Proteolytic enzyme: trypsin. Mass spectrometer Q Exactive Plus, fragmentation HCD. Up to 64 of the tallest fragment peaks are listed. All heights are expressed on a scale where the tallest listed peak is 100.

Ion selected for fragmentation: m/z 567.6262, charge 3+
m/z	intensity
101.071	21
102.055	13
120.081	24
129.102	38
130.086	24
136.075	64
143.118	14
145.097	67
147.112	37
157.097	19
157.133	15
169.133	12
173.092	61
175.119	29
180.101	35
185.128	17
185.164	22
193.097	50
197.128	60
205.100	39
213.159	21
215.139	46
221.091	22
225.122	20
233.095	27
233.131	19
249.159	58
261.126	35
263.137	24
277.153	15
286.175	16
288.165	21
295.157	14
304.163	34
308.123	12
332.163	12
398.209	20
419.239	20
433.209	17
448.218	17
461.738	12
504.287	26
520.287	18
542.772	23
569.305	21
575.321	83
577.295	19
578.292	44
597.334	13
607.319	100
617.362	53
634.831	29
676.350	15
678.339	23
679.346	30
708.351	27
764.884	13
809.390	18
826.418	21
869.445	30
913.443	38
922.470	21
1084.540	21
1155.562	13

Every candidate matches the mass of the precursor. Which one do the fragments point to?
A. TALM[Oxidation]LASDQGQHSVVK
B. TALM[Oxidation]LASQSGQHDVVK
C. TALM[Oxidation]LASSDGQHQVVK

Option B.

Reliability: secure, 99%
Matched peaks: 147.112 (y1), 597.334 (y5), 869.445 (y8), 1084.540 (y10), 542.772 (y10++), 1155.562 (y11), 578.292 (y11++), 634.831 (y12++), 708.351 (y13++), 764.884 (y14++), 173.092 (b2), 286.175 (b3), 433.209 (b4), 129.102 (y1-H2O), 130.086 (y1-NH3), 676.350 (y13-CH4SO++), 145.097 (a2), 332.163 (int(ALM[Oxidation])), 101.071 (Imm-Q)